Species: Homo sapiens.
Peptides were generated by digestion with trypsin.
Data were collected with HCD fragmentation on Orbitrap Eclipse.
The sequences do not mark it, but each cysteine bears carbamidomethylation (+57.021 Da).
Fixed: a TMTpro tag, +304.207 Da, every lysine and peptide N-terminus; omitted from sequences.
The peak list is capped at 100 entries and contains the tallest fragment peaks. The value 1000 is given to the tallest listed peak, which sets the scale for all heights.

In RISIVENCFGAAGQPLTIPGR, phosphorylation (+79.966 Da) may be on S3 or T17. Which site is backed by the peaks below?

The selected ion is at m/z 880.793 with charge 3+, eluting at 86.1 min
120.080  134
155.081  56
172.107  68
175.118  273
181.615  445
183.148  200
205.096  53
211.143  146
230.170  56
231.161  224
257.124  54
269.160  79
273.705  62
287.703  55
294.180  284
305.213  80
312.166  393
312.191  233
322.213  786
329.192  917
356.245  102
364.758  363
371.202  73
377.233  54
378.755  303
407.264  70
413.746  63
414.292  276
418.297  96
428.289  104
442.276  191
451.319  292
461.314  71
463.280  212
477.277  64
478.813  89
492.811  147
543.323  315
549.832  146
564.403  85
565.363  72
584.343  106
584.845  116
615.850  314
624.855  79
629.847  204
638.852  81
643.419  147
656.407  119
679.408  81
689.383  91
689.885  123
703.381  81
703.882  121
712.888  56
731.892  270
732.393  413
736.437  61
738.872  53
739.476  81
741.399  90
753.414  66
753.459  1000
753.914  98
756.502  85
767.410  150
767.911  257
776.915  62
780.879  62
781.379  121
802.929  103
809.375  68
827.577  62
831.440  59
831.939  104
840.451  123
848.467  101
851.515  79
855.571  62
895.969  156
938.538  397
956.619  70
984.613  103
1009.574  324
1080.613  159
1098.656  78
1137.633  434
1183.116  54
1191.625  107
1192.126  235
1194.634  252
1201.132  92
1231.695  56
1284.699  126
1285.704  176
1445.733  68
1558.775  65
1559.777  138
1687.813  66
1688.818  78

It is S3, and not T17, that fits y7 at 753.459, y9 at 938.538 and y12 at 1137.633. The site is S3, and the peptide is written RIS[Phospho]IVENCFGAAGQPLTIPGR.

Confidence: secure
Fragment ions: 120.080 -> imm F | 155.081 -> int. PG | 175.118 -> y1 | 183.148 -> int. PL-28 | 205.096 -> int. FG | 211.143 -> int. PL | 231.161 -> b1^2+ | 257.124 -> int. AGQ | 287.703 -> b2^2+ | 294.180 -> int. PLT-18 | 305.213 -> cleaved tag | 312.166 -> y3-17 | 312.191 -> int. PLT | 322.213 -> b3-98^2+ | 329.192 -> y3 | 371.202 -> b3^2+ | 377.233 -> y7^2+ | 378.755 -> b4-98^2+ | 428.289 -> b5-98^2+ | 442.276 -> y4 | 461.314 -> b1 | 477.277 -> b5^2+ | 492.811 -> b6-98^2+ | 543.323 -> y5 | 549.832 -> b7-98^2+ | 629.847 -> b8-98^2+ | 643.419 -> b3-98 | 656.407 -> y6 | 703.381 -> b9-98^2+ | 703.882 -> b9-98^2+ isotope | 731.892 -> b10-98^2+ | 732.393 -> b10-98^2+ isotope | 736.437 -> y7-17 | 741.399 -> b3 | 753.459 -> y7 | 756.502 -> b4-98 | 767.410 -> b11-98^2+ | 767.911 -> b11-98^2+ isotope | 780.879 -> b10^2+ | 802.929 -> b12-98^2+ | 831.440 -> b13-98^2+ | 831.939 -> b13-98^2+ isotope | 855.571 -> b5-98 | 938.538 -> y9 | 984.613 -> b6-98 | 1009.574 -> y10 | 1080.613 -> y11 | 1098.656 -> b7-98 | 1137.633 -> y12 | 1284.699 -> y13 | 1285.704 -> y13 isotope | 1558.775 -> y15 | 1687.813 -> y16 | 1688.818 -> y16 isotope